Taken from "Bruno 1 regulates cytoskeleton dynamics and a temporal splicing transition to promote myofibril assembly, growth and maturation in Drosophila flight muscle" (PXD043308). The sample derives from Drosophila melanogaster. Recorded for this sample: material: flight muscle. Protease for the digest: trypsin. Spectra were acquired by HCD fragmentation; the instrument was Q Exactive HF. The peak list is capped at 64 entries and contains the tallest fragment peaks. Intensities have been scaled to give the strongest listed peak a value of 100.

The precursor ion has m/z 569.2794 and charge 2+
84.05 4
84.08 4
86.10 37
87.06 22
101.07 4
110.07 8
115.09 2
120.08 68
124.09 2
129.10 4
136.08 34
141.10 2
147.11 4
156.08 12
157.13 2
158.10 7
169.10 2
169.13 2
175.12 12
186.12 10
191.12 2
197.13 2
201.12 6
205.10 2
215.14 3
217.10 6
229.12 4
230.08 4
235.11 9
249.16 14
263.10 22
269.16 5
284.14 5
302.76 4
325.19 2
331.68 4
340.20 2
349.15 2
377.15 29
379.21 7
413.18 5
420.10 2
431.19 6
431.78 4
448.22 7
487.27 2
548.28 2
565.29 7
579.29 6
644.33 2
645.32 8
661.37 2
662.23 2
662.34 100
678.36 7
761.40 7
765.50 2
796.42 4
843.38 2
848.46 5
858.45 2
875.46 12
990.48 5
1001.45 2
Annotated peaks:
m/z 175.12: y1
m/z 379.21: y3
m/z 565.29: y4
m/z 662.34: y5
m/z 331.68: y5++
m/z 761.40: y6
m/z 875.46: y7
m/z 990.48: y8
m/z 263.10: b2
m/z 377.15: b3
m/z 645.32: y5-NH3
m/z 235.11: a2
m/z 349.15: a3
m/z 169.13: VP-CO internal
m/z 197.13: VP internal
m/z 205.10: GF internal
m/z 230.08: DN internal
m/z 284.14: PW internal
m/z 87.06: N immonium
m/z 120.08: F immonium
Top hit: FDNVPWGFR
Assignment confidence: 99%
PTMs: none
Intensity explained: 57%
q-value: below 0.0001
From protein: Z band alternatively spliced PDZ-motif protein 67, isoform G (Zasp67, Q9VT49)
Neutral mass: 1136.544 Da
Stretches of unproven order: G7-F8